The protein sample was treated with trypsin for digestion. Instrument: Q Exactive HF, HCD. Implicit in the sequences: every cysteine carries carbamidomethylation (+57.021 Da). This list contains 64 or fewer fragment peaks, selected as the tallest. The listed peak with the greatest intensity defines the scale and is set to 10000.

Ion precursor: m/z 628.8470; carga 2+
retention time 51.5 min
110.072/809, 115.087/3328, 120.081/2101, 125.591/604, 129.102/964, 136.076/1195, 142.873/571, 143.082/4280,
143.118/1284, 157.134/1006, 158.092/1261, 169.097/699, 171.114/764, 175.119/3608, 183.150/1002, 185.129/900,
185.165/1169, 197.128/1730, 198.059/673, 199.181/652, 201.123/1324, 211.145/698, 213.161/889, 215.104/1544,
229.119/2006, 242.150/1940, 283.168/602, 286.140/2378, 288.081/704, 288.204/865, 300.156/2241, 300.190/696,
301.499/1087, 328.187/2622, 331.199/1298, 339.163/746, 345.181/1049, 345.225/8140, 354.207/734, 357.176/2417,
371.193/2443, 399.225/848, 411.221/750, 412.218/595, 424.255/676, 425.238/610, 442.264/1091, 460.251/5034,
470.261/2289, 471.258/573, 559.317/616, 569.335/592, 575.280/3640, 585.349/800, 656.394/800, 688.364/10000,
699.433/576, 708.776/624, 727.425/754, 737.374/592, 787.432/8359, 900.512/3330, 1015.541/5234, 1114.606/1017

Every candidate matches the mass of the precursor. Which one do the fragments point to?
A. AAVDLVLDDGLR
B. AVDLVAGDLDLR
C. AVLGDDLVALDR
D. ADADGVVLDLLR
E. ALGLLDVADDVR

Candidate A.

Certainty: 0.99
Assigned peaks: 115.087 a2; 143.082 b2; 143.118 internal-AV-CO; 158.092 y1-NH3; 171.114 internal-AV; 175.119 y1; 185.165 internal-LV-CO; 201.123 internal-DL-CO; 213.161 internal-LV; 215.104 internal-VD; 229.119 internal-DL; 242.150 b3; 286.140 internal-AVD; 288.081 internal-DDG; 288.204 y2; 328.187 internal-VDL; 339.163 b4-H2O; 345.225 y3; 357.176 b4; 399.225 internal-AVDL; 442.264 a5; 460.251 y4; 470.261 b5; 569.335 b6; 575.280 y5; 688.364 y6; 787.432 y7; 900.512 y8; 1015.541 y9; 1114.606 y10